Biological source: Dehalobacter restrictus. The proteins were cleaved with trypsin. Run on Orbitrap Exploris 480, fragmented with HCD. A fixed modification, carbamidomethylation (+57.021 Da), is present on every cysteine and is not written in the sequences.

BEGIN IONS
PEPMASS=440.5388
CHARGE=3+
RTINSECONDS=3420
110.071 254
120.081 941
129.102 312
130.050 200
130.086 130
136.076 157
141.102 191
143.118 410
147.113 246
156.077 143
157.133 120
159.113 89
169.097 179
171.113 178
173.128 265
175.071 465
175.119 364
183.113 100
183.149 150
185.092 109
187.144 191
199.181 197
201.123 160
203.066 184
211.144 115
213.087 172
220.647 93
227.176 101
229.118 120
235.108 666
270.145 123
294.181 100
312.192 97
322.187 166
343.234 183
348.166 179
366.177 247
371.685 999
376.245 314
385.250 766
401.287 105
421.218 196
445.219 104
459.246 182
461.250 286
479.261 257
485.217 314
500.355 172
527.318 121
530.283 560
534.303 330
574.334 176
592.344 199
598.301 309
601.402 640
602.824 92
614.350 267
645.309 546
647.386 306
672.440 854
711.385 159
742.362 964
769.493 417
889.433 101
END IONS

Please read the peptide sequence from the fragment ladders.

The precursor ion at m/z 440.5388 carries charge 3+, so its neutral mass is 1318.595 Da.

y ions: C-terminus first, starting mass water plus a proton (19.018):
y1 175.119: +156.101 = R
y2 322.187: +147.068 = F
y3 459.246: +137.059 = H
y4 530.283: +71.037 = A
y5 645.309: +115.026 = D
y6 742.362: +97.053 = P
y7 889.433: +147.071 = F
From the final y ion to the full peptide (MH+): 430.17 = an unread stretch

What the steps support is <gap 430.17>FPDAHFR; they leave the rest open.

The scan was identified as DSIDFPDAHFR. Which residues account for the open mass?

430.17 = DSID (calculated 430.170)
Calculated mass 1318.594 Da; observed 1318.595 Da.

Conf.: confident
Marked peaks:
  175.119 y1
  322.187 y2
  459.246 y3
  530.283 y4
  645.309 y5
  742.362 y6
  371.685 y6^2
  889.433 y7
  445.219 y7^2
  203.066 b2
  175.071 a2
  110.071 imm H
  120.081 imm F